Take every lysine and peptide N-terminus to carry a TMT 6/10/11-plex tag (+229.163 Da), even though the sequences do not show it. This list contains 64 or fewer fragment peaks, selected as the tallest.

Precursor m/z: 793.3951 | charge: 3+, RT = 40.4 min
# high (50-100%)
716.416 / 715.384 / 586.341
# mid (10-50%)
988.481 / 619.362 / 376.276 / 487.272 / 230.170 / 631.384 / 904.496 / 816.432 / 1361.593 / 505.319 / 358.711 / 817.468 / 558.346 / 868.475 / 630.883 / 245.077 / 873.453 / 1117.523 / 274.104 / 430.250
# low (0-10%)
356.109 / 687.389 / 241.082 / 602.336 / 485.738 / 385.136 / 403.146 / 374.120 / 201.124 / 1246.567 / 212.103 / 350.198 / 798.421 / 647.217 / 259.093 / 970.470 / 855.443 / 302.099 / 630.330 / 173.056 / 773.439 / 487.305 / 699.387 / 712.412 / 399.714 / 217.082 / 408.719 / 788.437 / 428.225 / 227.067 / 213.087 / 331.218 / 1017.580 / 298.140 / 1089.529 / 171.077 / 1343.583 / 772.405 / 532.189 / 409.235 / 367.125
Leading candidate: EAGVETGDEEDLSTPNEK (high)
Elemental formula: C93[13C]8H162N22[15N]2O41
Calculated mass: 2377.1538 Da
Error: +4.0 ppm
Explained intensity: 86%
Bonds covered: 16 of 17
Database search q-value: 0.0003
Residues the ladder does not order: E1-A2
Fragment annotation:
376.276  y1
505.319  y2
619.362  y3
716.416  y4
358.711  y4++
817.468  y5
409.235  y5++
904.496  y6
1017.580  y7
430.250  b2
487.272  b3
586.341  b4
715.384  b5
816.432  b6
873.453  b7
988.481  b8
1117.523  b9
1246.567  b10
1361.593  b11
487.305  y2-H2O
602.336  y3-NH3
699.387  y4-NH3
350.198  y4-NH3++
798.421  b6-H2O
855.443  b7-H2O
970.470  b8-H2O
1343.583  b11-H2O
331.218  a1
558.346  a4
687.389  a5
788.437  a6
1089.529  a9
173.056  internal GD
201.124  internal LS
212.103  internal PN
217.082  internal DE-CO
227.067  internal DE-H2O
241.082  internal EE-H2O
245.077  internal DE
259.093  internal EE
274.104  internal TGD
302.099  internal GDE
356.109  internal DEE-H2O
374.120  internal DEE
403.146  internal ETGD
230.170  intact tag

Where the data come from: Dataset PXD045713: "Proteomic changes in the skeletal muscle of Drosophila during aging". Source species: Drosophila melanogaster. The study asks how the skeletal muscle proteome of Drosophila changes with age, as part of work on the ubiquitin-conjugating enzyme UBE2D/eff in proteostasis. Thoraces from young (1-week) and old (8-week) male w1118 flies (5 biological replicates each) were TMT-labelled, pooled and fractionated, so every run holds all samples. Conditions of this sample: run type: fraction series; strain: w1118; material: thorax (skeletal muscle), male; mixed conditions: age 1 week and 8 weeks; fraction: 13. Proteins were cut into peptides with trypsin. The mass spectrometer used was Orbitrap Fusion, with HCD as the fragmentation method.